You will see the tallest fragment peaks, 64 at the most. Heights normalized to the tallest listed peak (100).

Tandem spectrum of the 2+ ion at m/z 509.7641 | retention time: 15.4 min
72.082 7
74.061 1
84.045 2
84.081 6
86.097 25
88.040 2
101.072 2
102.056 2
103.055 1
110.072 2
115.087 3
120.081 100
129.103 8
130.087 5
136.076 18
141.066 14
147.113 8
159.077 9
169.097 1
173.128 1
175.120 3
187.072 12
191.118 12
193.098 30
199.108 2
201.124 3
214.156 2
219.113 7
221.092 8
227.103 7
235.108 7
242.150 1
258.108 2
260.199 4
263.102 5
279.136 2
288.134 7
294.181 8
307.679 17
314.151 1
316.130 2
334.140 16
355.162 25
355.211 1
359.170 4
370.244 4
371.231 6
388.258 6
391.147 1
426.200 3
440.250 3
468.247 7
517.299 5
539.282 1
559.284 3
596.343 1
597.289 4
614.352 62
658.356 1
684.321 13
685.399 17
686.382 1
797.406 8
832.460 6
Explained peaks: 147.113: y1, 260.199: y2, 388.258: y3, 517.299: y4, 614.352: y5, 307.679: y5++, 832.460: y7, 187.072: b2, 334.140: b3, 129.103: y1-H2O, 130.087: y1-NH3, 370.244: y3-H2O, 371.231: y3-NH3, 596.343: y5-H2O, 316.130: b3-H2O, 159.077: a2, 169.097: internal AP, 191.118: internal FA-CO, 199.108: internal PE-CO, 214.156: internal QL-CO, 219.113: internal FA, 227.103: internal PE, 235.108: internal DF-CO, 242.150: internal QL, 258.108: internal EQ, 263.102: internal DF, 355.162: internal PEQ, 426.200: internal APEQ, 468.247: internal PEQL, 84.045: Imm-E-H2O, 84.081: Imm-K-NH3, 86.097: Imm-L/I, 88.040: Imm-D, 101.072: Imm-Q, 102.056: Imm-E, 120.081: Imm-F
Rank 1: ADFAPEQLK 99%
Modifications: none; Theoretical neutral mass: 1017.5131 Da; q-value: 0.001; Neutral mass: 1017.514 Da; Order not shown by the fragments: A1-D2

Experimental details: Recorded for this sample: organism: Anoplocephala perfoliata; material: excretory-secretory products (culture supernatant of adult worms); medium: supplemented DMEM; time: 5 h in vitro maintenance. Proteolytic enzyme: trypsin. The peptides were measured on Q Exactive HF.